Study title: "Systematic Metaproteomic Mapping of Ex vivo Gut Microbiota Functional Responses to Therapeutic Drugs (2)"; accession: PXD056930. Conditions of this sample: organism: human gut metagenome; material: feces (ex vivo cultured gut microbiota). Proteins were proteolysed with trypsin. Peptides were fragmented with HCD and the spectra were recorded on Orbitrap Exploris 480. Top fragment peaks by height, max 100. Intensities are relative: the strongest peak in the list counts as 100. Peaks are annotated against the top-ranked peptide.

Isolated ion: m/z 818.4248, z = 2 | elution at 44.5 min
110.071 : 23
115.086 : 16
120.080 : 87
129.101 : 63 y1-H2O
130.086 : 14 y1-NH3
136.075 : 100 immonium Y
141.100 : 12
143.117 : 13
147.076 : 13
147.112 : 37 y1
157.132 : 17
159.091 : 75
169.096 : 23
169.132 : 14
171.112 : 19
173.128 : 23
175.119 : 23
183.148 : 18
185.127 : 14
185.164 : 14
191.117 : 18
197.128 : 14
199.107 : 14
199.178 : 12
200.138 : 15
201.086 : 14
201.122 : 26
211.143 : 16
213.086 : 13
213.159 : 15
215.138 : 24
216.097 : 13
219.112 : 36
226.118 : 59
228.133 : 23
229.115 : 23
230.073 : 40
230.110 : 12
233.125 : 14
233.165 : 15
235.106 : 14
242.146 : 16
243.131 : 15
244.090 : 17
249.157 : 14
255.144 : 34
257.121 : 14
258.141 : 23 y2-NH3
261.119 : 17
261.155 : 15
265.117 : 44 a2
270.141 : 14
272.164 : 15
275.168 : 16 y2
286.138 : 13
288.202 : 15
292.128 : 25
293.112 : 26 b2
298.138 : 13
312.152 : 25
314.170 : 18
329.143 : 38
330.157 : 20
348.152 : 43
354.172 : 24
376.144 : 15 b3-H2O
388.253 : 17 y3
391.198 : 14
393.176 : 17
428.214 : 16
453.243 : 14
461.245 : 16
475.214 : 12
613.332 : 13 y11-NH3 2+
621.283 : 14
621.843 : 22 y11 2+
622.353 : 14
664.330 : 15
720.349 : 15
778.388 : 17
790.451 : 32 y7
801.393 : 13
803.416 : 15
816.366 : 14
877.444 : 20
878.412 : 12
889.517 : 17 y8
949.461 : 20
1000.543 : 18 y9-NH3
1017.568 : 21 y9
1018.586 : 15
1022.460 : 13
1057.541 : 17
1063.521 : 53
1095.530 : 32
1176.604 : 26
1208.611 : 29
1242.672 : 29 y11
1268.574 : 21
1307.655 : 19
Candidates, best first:
  EYTPQQVSAMILQK (confidence 99%)
Elemental formula: C72H118N18O23S
Calculated mass: 1634.8338 Da
Precursor error: +0.8 ppm
Measured neutral mass: 1634.835 Da